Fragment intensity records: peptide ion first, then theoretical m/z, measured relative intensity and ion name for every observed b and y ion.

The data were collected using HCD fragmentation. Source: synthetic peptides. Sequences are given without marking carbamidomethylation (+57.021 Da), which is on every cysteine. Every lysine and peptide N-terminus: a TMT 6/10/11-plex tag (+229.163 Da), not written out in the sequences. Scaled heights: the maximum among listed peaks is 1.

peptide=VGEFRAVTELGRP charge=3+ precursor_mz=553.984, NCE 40
	515.303 [1.00] b3
	573.325 [0.83] y10(2+)
	609.838 [0.65] b9(2+)
	672.367 [0.49] y6
	116.071 [0.44] y1
	442.277 [0.39] y4
	694.890 [0.31] b11(2+)
	842.473 [0.27] y8
	409.740 [0.26] b5(2+)
	666.380 [0.26] b10(2+)
	329.239 [0.23] b1
	386.260 [0.18] b2
	571.320 [0.18] y5
	771.436 [0.17] y7
	662.371 [0.13] b4
	545.316 [0.11] b8(2+)
	329.193 [0.09] y3
	494.793 [0.06] b7(2+)
	445.258 [0.05] b6(2+)
	272.172 [0.04] y2
	499.791 [0.03] y9(2+)
	637.846 [0.02] y11(2+)
	1218.668 [0.01] b9

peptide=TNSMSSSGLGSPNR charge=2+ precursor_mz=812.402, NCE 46
	175.119 [1.00] y1
	532.293 [0.73] b3
	331.218 [0.49] b1
	445.261 [0.48] b2
	386.215 [0.45] y3
	663.333 [0.42] b4
	981.451 [0.41] b8
	750.365 [0.33] b5
	924.429 [0.17] b7
	530.268 [0.16] y5
	837.397 [0.16] b6
	961.470 [0.14] y10
	700.374 [0.13] y7
	473.247 [0.10] y4
	874.438 [0.10] y9
	787.406 [0.08] y8
	1094.535 [0.08] b9
	1179.542 [0.08] y12
	643.352 [0.07] y6
	289.162 [0.05] y2
	1092.510 [0.05] y11
	1151.556 [0.05] b10
	1293.585 [0.05] y13

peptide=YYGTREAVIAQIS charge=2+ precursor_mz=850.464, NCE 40
	585.311 [1.00] b8(2+)
	641.853 [0.83] b9(2+)
	677.372 [0.81] b10(2+)
	741.401 [0.71] b11(2+)
	393.234 [0.58] b1
	535.777 [0.57] b7(2+)
	500.258 [0.27] b6(2+)
	556.297 [0.26] b2
	714.366 [0.23] b4
	1169.615 [0.21] b8
	1353.736 [0.20] b10
	613.318 [0.18] b3
	219.134 [0.14] y2
	1282.699 [0.14] b9
	1070.547 [0.13] b7
	106.050 [0.11] y1
	1307.695 [0.11] y12
	1144.632 [0.08] y11
	1481.795 [0.07] b11
	797.943 [0.05] b12(2+)
	870.467 [0.05] b5
	999.510 [0.03] b6

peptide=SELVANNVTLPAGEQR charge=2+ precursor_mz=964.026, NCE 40
	446.245 [1.00] b2
	559.329 [0.67] b3
	658.397 [0.37] b4
	303.178 [0.33] y2
	175.119 [0.29] y1
	317.202 [0.26] b1
	657.331 [0.26] y6
	729.434 [0.19] b5
	843.477 [0.13] b6
	957.520 [0.13] b7
	770.416 [0.08] y7
	1269.655 [0.08] y12
	871.463 [0.07] y8
	489.242 [0.06] y4
	970.532 [0.04] y9
	1198.617 [0.04] y11
	1368.723 [0.04] y13
	1056.589 [0.03] b8
	1084.575 [0.03] y10
	432.220 [0.02] y3
	1157.636 [0.02] b9
	1481.807 [0.02] y14
	1752.933 [0.01] b15

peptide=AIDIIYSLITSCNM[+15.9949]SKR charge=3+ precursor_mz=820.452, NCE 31
	529.318 [1.00] b3
	755.486 [0.75] b5
	966.018 [0.75] y14(2+)
	301.207 [0.50] b1
	642.402 [0.50] b4
	175.119 [0.25] y1
	414.291 [0.25] b2
	852.934 [0.25] y12(2+)
	1005.582 [0.25] b7
	1023.532 [0.25] y15(2+)
	1080.074 [0.25] y16(2+)
	1143.118 [0.25] b16(2+)
	1228.598 [0.25] y8

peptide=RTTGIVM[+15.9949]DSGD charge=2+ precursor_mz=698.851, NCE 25
	560.305 [1.00] b8(2+)
	603.821 [0.21] b9(2+)
	632.332 [0.20] b10(2+)
	502.792 [0.08] b7(2+)
	540.161 [0.06] y5
	857.541 [0.05] b6
	429.274 [0.04] b6(2+)
	758.472 [0.04] b5
	393.125 [0.03] y4
	639.229 [0.03] y6
	278.098 [0.02] y3
	386.271 [0.02] b1
	1004.576 [0.02] b7
	191.066 [0.01] y2
	379.740 [0.01] b5(2+)
	487.319 [0.01] b2
	588.367 [0.01] b3
	809.335 [0.01] y8
	1119.603 [0.01] b8

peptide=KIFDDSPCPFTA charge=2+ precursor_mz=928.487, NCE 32
	711.379 [1.00] b8(2+)
	435.224 [0.39] y4
	582.837 [0.37] b6(2+)
	1077.635 [0.32] b5
	1164.667 [0.21] b6
	587.428 [0.18] b1
	833.439 [0.17] b10(2+)
	631.363 [0.14] b7(2+)
	1421.750 [0.14] b8
	962.608 [0.13] b4
	191.103 [0.12] y2
	700.512 [0.09] b2
	759.905 [0.08] b9(2+)
	338.171 [0.06] y3
	692.307 [0.05] y6
	595.254 [0.04] y5
	847.581 [0.04] b3
	883.963 [0.04] b11(2+)
	779.339 [0.02] y7
	1261.719 [0.02] b7

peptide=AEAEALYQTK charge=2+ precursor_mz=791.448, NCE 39
	701.367 [1.00] b5
	630.330 [0.85] b4
	430.250 [0.80] b2
	814.451 [0.78] b6
	477.323 [0.64] y2
	376.276 [0.63] y1
	301.207 [0.51] b1
	768.445 [0.50] y4
	605.382 [0.44] y3
	501.287 [0.38] b3
	977.514 [0.28] b7
	881.529 [0.21] y5
	952.567 [0.21] y6
	1105.573 [0.17] b8
	1152.646 [0.13] y8
	1081.609 [0.09] y7
	1281.689 [0.08] y9
	1206.620 [0.05] b9

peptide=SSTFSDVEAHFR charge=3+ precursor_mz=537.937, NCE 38
	505.282 [1.00] b3
	854.409 [0.93] b6
	659.326 [0.73] y5
	530.283 [0.58] y4
	652.350 [0.32] b4
	459.246 [0.28] y3
	175.119 [0.27] y1
	322.187 [0.24] y2
	758.394 [0.24] y6
	404.234 [0.22] b2
	230.127 [0.15] y3(2+)
	960.453 [0.15] y8
	873.421 [0.14] y7
	265.645 [0.11] y4(2+)
	739.382 [0.10] b5
	317.202 [0.07] b1
	379.701 [0.06] y6(2+)
	437.214 [0.03] y7(2+)
	1082.520 [0.03] b8

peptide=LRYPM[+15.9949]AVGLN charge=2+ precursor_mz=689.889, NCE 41
	133.061 [1.00] y1
	499.355 [0.36] b2
	489.276 [0.29] b6(2+)
	453.757 [0.27] b5(2+)
	343.254 [0.22] b1
	567.321 [0.21] b8(2+)
	246.145 [0.19] y2
	662.419 [0.15] b3
	538.810 [0.11] b7(2+)
	977.544 [0.08] b6
	1133.634 [0.08] b8
	759.471 [0.04] b4
	1036.524 [0.04] y9
	402.235 [0.03] y4
	906.507 [0.03] b5

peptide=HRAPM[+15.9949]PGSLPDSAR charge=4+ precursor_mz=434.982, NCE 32
	545.268 [1.00] y5
	540.285 [0.97] b8(2+)
	273.138 [0.75] y5(2+)
	448.215 [0.73] y4
	333.188 [0.59] y3
	419.731 [0.38] b5(2+)
	496.768 [0.24] b7(2+)
	596.827 [0.24] b9(2+)
	175.119 [0.15] y1
	280.157 [0.12] b5(3+)
	360.525 [0.05] b8(3+)
	246.156 [0.04] y2
	297.687 [0.03] b3(2+)
	331.515 [0.02] b7(3+)
	346.214 [0.02] b4(2+)
	367.229 [0.01] b1
	468.258 [0.01] b6(2+)
	594.367 [0.01] b3
	745.384 [0.01] y7
	838.456 [0.01] b5
	1079.562 [0.01] b8